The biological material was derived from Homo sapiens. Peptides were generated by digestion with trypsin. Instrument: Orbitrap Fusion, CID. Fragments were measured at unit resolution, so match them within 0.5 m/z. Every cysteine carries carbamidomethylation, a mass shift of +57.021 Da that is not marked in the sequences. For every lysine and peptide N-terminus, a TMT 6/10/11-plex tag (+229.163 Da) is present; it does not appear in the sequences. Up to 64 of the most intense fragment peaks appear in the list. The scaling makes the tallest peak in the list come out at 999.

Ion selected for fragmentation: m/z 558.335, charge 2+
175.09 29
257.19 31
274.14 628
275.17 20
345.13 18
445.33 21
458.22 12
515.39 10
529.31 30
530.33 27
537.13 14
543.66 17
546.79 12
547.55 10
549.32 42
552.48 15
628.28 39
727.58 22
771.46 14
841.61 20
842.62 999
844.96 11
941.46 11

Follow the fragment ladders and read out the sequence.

The precursor is at m/z 558.335, its charge is 2+, and its neutral mass is 1114.655 Da.

b fragments, read from the N-terminus, starting with one proton (1.007):
b1 345.13: +344.12 = D with the terminal +229.16
b2 458.22: +113.09 = L/I
b3 529.31: +71.09 = A
b4 628.28: +98.97 = V
b5 727.58: +99.30 = V
b6 842.62: +115.04 = D
Delta mass, final b ion to full peptide (MH+ minus water): 255.03 = a gap consistent with R + V

Together the steps give DLAVVD{255.03}, with each open stretch written as its mass. Mass does not tell L from I, so L stands for either.

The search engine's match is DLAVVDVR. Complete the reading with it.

255.03 = VR (calculated 255.170)
Peptide mass: 1114.655 Da (calculated).

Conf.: 99%
Ion assignments:
- y1, 175.09
- y2, 274.14
- b1, 345.13
- b2, 458.22
- b3, 529.31
- b4, 628.28
- b5, 727.58
- b6, 842.62
- y2-NH3, 257.19
- precursor-H2O(2+), 549.32